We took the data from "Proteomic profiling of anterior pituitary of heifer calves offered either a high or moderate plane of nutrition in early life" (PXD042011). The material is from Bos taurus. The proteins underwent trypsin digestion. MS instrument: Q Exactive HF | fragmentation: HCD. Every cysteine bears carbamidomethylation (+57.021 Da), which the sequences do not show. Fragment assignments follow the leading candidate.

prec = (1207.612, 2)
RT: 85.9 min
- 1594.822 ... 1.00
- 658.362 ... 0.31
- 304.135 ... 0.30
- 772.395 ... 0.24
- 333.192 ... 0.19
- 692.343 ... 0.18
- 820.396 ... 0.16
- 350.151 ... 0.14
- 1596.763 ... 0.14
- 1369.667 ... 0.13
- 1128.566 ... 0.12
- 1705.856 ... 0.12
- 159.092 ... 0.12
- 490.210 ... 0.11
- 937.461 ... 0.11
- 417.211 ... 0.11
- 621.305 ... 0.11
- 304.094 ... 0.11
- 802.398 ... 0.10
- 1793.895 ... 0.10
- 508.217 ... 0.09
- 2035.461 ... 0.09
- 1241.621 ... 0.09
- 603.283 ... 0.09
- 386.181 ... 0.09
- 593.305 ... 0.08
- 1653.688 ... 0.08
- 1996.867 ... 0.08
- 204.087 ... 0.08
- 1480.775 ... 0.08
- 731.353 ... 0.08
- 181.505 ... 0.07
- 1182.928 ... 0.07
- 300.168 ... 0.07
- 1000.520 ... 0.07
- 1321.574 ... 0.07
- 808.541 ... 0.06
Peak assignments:
  333.192 y2 +WK
  658.362 y5 +PEV
  772.395 y6 +N
  1000.520 y8 +EV
  1128.566 y9 +Q
  1594.822 y14
  1793.895 y16 +AQ
  621.305 b5
  692.343 b6 +A
  820.396 b7 +Q
  1705.856 y15-NH3
  417.211 b4-H2O
  603.283 b5-H2O
  802.398 b7-H2O
  593.305 a5
  350.151 int. YW
  386.181 int. WAQ
  508.217 int. ASYW
  159.092 imm(W)
Sequence: LASYWAQPQGALQEVNPEVWK
How sure: probable
Mods: none
Calculated mass: 2413.2066 Da
Intensity explained: 65%
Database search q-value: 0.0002
Protein: Acylglycerol kinase, mitochondrial (AGK, A6QR07)
Species: Bos taurus